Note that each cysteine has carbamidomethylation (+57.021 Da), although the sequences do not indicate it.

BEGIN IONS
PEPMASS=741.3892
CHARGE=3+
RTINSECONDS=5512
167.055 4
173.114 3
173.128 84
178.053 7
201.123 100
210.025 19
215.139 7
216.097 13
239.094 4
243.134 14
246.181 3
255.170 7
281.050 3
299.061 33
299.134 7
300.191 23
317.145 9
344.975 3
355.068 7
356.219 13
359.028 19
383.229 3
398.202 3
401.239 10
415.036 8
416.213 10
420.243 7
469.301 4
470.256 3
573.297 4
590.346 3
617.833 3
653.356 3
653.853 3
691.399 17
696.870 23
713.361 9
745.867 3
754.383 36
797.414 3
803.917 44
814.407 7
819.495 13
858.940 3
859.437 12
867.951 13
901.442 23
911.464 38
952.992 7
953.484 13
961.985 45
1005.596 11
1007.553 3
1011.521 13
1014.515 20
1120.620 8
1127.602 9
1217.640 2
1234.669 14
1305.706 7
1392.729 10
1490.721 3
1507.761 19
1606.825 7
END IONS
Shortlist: {"SLVTSQVDSANDSVKTGLSSVK": "99%"}
Modified residues: none; Formula: C92H160N26O37; Theoretical neutral mass: 2221.1438 Da; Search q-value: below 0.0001; Stretches of unproven order: S1-L2, S13-V14, G17-L18, V21-K22
Peaks accounted for: 246.181 y2, 420.243 y4, 590.346 y6, 691.399 y7, 819.495 y8, 1005.596 y10, 1120.620 y11, 1234.669 y12, 617.833 y12 2+, 1305.706 y13, 653.356 y13 2+, 1392.729 y14, 696.870 y14 2+, 1507.761 y15, 754.383 y15 2+, 1606.825 y16, 803.917 y16 2+, 867.951 y17 2+, 911.464 y18 2+, 961.985 y19 2+, 1011.521 y20 2+, 201.123 b2, 300.191 b3, 401.239 b4, 1217.640 y12-NH3, 1490.721 y15-NH3, 745.867 y15-NH3 2+, 858.940 y17-H2O 2+, 859.437 y17-NH3 2+, 952.992 y19-H2O 2+, 953.484 y19-NH3 2+, 383.229 b4-H2O, 470.256 b5-H2O, 173.128 a2, 216.097 int. SQ, 299.134 int. TSQ-H2O, 317.145 int. TSQ, 416.213 int. VTSQ, 653.853 y13 2+ 13C
Another precursor seems to contribute: EILIISTPQDTPR, 2+, precursor 741.91. Ions: 243.134 b2, 356.219 b3, 469.301 b4, 713.361 y6, 814.407 y7, 901.442 y8, 1014.515 y9, 1127.602 y10

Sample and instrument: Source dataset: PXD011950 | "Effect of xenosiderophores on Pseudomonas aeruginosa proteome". Species: Pseudomonas aeruginosa PAO1. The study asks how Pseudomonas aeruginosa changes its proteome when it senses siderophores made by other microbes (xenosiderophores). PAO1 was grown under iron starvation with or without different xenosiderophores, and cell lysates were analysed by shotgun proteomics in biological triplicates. Conditions of this sample: strain: PAO1; material: cell lysate; medium: iron-starvation medium. The digesting enzyme was trypsin. The mass spectrometer used for acquisition was Q Exactive.